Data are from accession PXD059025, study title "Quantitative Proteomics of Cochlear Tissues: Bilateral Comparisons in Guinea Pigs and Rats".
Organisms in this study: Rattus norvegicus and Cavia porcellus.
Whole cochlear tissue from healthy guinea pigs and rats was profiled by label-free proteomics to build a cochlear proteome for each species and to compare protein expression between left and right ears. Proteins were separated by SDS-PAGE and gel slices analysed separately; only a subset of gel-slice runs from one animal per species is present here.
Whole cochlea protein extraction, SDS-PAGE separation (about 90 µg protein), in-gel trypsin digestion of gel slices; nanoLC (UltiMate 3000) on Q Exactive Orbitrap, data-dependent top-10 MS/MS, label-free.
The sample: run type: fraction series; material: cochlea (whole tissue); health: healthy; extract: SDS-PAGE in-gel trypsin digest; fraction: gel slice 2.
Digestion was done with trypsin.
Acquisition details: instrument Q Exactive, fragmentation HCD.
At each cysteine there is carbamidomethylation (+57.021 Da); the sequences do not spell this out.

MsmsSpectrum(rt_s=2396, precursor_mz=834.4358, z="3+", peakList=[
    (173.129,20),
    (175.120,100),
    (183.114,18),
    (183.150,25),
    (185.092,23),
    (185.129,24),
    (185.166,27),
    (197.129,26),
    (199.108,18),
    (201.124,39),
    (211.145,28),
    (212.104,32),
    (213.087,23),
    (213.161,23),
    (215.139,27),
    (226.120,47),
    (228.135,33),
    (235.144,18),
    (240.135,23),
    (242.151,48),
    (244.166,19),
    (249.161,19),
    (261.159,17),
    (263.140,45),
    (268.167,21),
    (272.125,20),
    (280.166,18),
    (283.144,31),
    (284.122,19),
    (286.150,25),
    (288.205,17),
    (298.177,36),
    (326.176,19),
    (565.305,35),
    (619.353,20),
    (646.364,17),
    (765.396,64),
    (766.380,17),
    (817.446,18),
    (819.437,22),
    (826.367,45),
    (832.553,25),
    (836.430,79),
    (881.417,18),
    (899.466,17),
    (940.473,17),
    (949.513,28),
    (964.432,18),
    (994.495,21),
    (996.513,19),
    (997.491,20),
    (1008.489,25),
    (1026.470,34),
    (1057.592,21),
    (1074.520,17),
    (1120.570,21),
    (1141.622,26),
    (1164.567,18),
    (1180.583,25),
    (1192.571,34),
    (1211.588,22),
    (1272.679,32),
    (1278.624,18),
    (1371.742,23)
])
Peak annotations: 175.120 -> y_1, 235.144 -> a_2, 263.140 -> b_2, 272.125 -> SPS internal, 280.166 -> LSP-H2O internal, 283.144 -> b_4-NH3(2+), 286.150 -> y_2-NH3, 298.177 -> LSP internal, 565.305 -> y_4, 646.364 -> y_11(2+), 765.396 -> y_6, 826.367 -> b_6, 836.430 -> y_7, 949.513 -> y_8, 1008.489 -> b_8-H2O, 1026.470 -> b_8, 1192.571 -> b_10-H2O
Suggested sequence: VYYREDLSPSITQLAAEYVQR [good, 90%]
Molecular formula: C112H173N29O36 | Calculated mass: 2500.2598 Da | Precursor error: +10.3 ppm | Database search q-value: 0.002 | Protein: Nidogen-1 (NID1, H0VRI9) | Position in protein: 120-140 | Neutral mass: 2500.286 Da | Residues the ladder does not order: V1-Y2, Y3-D6, L7-S8, P9-S10, I11-Q13, A16-E17, Y18-Q20